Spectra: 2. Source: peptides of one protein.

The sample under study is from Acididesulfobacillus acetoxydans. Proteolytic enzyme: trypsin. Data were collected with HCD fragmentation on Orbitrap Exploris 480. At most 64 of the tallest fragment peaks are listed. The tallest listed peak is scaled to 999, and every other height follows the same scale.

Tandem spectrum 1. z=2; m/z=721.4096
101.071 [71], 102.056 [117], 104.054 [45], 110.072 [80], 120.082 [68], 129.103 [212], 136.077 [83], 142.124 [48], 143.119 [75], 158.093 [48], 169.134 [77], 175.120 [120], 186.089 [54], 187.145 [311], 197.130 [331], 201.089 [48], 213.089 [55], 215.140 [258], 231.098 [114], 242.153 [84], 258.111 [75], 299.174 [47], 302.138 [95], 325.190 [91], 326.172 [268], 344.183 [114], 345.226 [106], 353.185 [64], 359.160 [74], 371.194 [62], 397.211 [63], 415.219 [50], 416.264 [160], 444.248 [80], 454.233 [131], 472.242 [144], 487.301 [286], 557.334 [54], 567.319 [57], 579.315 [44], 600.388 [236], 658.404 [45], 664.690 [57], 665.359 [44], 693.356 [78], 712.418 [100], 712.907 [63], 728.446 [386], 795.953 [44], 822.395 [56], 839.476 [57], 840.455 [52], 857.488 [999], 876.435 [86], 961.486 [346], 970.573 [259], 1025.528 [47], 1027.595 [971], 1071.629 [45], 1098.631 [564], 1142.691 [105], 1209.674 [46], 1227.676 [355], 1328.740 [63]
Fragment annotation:
| m/z | ion |
|---|---|
| 101.071 | Q immonium |
| 102.056 | E immonium |
| 158.093 | y1-NH3 |
| 175.120 | y1 |
| 187.145 | a2 |
| 197.130 | b2-H2O |
| 201.089 | internal EA |
| 213.089 | internal TE-H2O |
| 215.140 | b2 |
| 231.098 | internal TE |
| 242.153 | internal QL |
| 258.111 | internal EQ |
| 302.138 | internal TEA |
| 326.172 | b3-H2O |
| 344.183 | b3 |
| 345.226 | y3 |
| 353.185 | internal IEQ-H2O |
| 359.160 | internal TEAG |
| 371.194 | internal IEQ |
| 397.211 | b4-H2O |
| 415.219 | b4 |
| 416.264 | y4 |
| 444.248 | a5 |
| 454.233 | b5-H2O |
| 472.242 | b5 |
| 487.301 | y5 |
| 567.319 | b6-H2O |
| 600.388 | y6 |
| 728.446 | y7 |
| 839.476 | y8-H2O |
| 840.455 | y8-NH3 |
| 857.488 | y8 |
| 970.573 | y9 |
| 1027.595 | y10 |
| 1098.631 | y11 |
| 1209.674 | y12-H2O |
| 1227.676 | y12 |
Peptide call: LTEAGIEQLAAGLR - confident, 99%

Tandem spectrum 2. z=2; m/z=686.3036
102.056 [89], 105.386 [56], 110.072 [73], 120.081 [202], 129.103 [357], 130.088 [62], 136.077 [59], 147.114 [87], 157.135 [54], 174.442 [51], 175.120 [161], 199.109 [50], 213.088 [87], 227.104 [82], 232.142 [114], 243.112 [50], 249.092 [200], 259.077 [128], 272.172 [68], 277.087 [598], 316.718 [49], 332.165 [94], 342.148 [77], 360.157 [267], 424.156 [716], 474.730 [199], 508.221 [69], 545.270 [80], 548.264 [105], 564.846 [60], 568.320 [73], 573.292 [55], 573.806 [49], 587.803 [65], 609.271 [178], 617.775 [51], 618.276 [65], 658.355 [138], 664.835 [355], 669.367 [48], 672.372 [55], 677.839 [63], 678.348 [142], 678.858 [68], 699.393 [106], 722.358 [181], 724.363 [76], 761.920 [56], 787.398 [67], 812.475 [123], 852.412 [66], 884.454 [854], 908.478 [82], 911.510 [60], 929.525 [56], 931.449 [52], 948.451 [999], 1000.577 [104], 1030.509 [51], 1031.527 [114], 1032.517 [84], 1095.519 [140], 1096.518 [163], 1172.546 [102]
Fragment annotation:
| m/z | ion |
|---|---|
| 102.056 | E immonium |
| 120.081 | F immonium |
| 175.120 | y1 |
| 199.109 | internal PE-CO |
| 213.088 | b2-CH4SO |
| 227.104 | internal PE |
| 232.142 | y2 |
| 249.092 | a2 |
| 259.077 | b2-H2O |
| 277.087 | b2 |
| 360.157 | b3-CH4SO |
| 424.156 | b3 |
| 474.730 | y8++ |
| 508.221 | y4 |
| 545.270 | y5-CH4SO |
| 548.264 | y9++ |
| 609.271 | y5 |
| 658.355 | y6-CH4SO |
| 722.358 | y6 |
| 787.398 | y7-CH4SO |
| 884.454 | y8-CH4SO |
| 948.451 | y8 |
| 1031.527 | y9-CH4SO |
| 1095.519 | y9 |
| 1096.518 | y9 isotope |
Peptide call: M(ox)EFPELTEM(ox)GR - confident, 99%

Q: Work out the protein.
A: Gamma-glutamyl phosphate reductase (proA, A0A8S0WG84).

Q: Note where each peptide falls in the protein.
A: MEFPELTEMGR (1-11), LTEAGIEQLAAGLR (72-85).

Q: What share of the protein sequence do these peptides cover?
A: Of 415 residues, they cover 25 (6%).